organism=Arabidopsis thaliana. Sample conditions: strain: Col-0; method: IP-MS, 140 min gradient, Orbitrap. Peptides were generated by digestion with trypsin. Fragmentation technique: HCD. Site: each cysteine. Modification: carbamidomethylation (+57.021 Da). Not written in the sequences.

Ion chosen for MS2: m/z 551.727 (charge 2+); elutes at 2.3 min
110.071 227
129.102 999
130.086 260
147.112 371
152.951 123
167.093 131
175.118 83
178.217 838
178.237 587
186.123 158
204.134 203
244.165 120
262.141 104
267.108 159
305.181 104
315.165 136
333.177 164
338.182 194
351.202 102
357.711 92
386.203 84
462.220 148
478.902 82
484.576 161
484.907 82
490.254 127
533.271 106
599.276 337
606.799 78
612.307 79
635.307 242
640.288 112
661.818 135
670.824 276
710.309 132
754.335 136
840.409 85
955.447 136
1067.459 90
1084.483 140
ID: NSM[+15.9949]NGYDSAK (high, 90%)
Modifications: oxidation on M3
Formula: C43H67N13O19S
Matched intensity: 25%
Cleavages seen: 4 of 9
Measured neutral mass: 1101.439 Da
Fragment assignments: y(1)-H2O 129.102; y(1)-NH3 130.086; y(1) 147.112; y(3) 305.181; y(6) 640.288; y(7) 754.335